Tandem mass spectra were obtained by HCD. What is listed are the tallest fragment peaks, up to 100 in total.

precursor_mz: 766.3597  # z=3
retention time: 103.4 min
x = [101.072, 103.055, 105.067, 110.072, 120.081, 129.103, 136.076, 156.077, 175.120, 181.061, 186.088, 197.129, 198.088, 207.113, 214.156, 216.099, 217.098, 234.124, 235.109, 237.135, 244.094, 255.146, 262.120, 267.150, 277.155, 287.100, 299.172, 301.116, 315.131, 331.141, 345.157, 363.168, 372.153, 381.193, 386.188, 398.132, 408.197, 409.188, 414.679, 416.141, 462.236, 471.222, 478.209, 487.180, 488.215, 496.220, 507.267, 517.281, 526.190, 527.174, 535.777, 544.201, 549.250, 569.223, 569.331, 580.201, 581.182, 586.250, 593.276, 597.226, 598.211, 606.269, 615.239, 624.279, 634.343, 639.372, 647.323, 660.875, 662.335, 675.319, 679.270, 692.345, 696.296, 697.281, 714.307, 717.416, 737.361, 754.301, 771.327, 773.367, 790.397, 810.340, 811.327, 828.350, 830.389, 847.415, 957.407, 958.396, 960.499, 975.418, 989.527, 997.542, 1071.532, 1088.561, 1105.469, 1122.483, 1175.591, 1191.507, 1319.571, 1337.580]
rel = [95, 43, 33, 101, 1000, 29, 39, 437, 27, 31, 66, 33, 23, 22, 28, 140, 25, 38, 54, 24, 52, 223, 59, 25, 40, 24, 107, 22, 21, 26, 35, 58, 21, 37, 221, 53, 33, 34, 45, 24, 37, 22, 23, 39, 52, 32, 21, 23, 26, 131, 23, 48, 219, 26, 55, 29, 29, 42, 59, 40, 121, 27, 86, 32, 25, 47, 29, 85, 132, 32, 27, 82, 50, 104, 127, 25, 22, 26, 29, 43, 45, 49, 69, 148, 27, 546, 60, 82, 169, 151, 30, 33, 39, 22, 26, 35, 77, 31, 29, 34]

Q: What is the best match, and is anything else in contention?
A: QDGNEAVGGFFSQIGQLYMVH
Estimated confidence: 99%
Other possibilities: nothing close

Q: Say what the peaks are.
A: 101.072 a(1), 110.072 immonium H, 120.081 immonium F, 136.076 immonium Y, 156.077 y(1), 186.088 internal GQ, 207.113 internal FS-CO, 216.099 a(2), 217.098 internal FS-H2O, 235.109 internal FS, 237.135 y(2)-H2O, 244.094 b(2), 255.146 y(2), 262.120 internal GGF, 277.155 internal LY, 287.100 internal DGN, 299.172 internal QIG, 301.116 b(3), 315.131 internal NEA, 345.157 internal FSQ-H2O, 363.168 internal FSQ, 372.153 internal GNEA, 386.188 y(3), 398.132 b(4)-NH3, 408.197 internal LYM, 409.188 internal GGFF, 416.141 internal DGNE, 462.236 internal GQLY, 507.267 internal LYMV, 526.190 b(5)-H2O, 527.174 b(5)-NH3, 544.201 b(5), 549.250 y(4), 597.226 b(6)-H2O, 598.211 b(6)-NH3, 615.239 b(6), 662.335 y(5), 696.296 b(7)-H2O, 697.281 b(7)-NH3, 714.307 b(7), 754.301 b(8)-NH3, 771.327 b(8), 773.367 y(6)-NH3, 790.397 y(6), 810.340 b(9)-H2O, 811.327 b(9)-NH3, 828.350 b(9), 830.389 y(7)-NH3, 847.415 y(7), 957.407 b(10)-H2O, 958.396 b(10)-NH3, 960.499 y(8), 975.418 b(10), 1071.532 y(9)-NH3, 1088.561 y(9), 1105.469 b(11)-NH3, 1122.483 b(11), 1175.591 y(10), 1191.507 b(12)-H2O, 1319.571 b(13)-H2O, 1337.580 b(13)